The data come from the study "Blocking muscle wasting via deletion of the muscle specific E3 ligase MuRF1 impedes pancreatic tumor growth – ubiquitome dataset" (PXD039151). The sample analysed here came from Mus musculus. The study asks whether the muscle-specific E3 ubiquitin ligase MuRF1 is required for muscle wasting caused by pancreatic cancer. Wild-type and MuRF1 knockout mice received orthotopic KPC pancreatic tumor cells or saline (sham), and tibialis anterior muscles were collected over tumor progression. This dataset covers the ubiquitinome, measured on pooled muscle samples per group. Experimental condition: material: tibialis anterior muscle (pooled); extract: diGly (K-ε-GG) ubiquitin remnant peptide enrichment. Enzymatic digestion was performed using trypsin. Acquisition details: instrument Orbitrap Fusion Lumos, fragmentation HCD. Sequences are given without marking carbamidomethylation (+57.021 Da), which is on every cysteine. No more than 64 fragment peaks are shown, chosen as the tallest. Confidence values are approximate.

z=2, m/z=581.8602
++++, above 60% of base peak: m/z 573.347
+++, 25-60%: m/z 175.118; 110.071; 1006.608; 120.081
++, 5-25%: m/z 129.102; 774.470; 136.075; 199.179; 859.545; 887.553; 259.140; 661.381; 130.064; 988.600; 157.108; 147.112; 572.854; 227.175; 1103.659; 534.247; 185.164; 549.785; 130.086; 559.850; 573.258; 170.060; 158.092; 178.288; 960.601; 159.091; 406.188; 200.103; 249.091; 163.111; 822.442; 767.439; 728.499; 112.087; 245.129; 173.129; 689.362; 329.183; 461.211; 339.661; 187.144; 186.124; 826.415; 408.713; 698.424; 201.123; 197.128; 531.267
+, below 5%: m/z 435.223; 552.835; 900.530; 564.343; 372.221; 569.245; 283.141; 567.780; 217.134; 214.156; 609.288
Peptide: RFMILLLTR [almost certain]
Modified residues: none
Molecular formula: C54H95N15O11S
Theoretical neutral mass: 1161.7056 Da
Precursor mass error: +0.2 ppm
Share of listed intensity explained: 53%
Bond coverage: 7 of 8
Protein: GTPase IMAP family member 4 (Gimap4, Q99JY3)
Protein's organism: Mus musculus
Measured neutral mass: 1161.706 Da
What each peak is: precursor-NH3 2+ (573.347), y1 (175.118), y8 (1006.608), imm(F) (120.081), b6 (774.470), int IL-CO (199.179), y7 (859.545), b7 (887.553), y2-NH3 (259.140), b5 (661.381), b8 (988.600), y1-H2O (157.108), precursor-H2O 2+ (572.854), int IL (227.175), y1-NH3 (158.092), a8 (960.601), y6 (728.499), imm(R-NH3) (112.087), int MI (245.129), b4-NH3 (531.267), b3 (435.223), y3-NH3 (372.221)